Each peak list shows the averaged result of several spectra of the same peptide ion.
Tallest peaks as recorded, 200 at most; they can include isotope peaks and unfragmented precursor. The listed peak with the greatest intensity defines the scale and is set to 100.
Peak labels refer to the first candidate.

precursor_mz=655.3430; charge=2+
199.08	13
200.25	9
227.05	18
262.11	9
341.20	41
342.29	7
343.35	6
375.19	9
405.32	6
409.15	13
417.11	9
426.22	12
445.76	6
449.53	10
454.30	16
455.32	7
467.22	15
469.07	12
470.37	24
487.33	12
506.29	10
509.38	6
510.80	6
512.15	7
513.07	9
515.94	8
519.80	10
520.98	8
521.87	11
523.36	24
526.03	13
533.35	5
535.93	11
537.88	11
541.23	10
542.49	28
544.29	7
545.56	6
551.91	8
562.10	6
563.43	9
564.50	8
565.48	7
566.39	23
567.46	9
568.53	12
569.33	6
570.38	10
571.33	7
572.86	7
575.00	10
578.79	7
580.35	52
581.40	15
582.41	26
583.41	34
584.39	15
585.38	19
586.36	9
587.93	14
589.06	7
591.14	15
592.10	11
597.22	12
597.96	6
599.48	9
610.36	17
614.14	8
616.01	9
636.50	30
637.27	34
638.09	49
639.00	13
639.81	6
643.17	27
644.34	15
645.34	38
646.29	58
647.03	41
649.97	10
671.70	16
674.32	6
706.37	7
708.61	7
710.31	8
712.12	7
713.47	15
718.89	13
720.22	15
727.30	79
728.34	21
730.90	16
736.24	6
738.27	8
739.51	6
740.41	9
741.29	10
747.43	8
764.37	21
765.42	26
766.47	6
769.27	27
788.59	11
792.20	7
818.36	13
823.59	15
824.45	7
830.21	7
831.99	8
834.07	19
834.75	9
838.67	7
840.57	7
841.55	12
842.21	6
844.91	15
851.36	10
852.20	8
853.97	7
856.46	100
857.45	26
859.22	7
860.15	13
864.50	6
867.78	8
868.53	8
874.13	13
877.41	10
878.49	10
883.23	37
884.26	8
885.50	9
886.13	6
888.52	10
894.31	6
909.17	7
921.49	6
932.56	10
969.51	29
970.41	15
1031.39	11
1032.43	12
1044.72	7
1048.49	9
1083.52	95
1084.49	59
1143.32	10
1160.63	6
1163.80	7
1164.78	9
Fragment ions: y2 +DK = 262.11, y3 +F = 409.15, y4 +N = 523.36, y5 +G = 580.35, y6 +F = 727.30, y7 +E = 856.46, y8 +I = 969.51, y9 +N = 1083.52, y9(2+) = 542.49, b3 +IIN = 341.20, b4 +I = 454.30, b5 +E = 583.41, y4-NH3 = 506.29, y6-NH3 = 710.31, b5-NH3 = 566.39, b6-NH3 = 713.47, precursor-H2O(2+) = 646.29, b5-NH3 iso1 = 567.46, y5 iso1 = 581.40, b5 iso1 = 584.39, y6 iso1 = 728.34, y7 iso1 = 857.45, y8 iso1 = 970.41, y9 iso1 = 1084.49
Leading candidate: IINIEFGNFDK (99%)
Elemental formula: C61H92N14O18
Cleavages seen: 8 of 10

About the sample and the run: Sample origin: Plasmodium falciparum. The experiment used CID for fragmentation. Expect fragment mass errors of up to 0.5 m/z.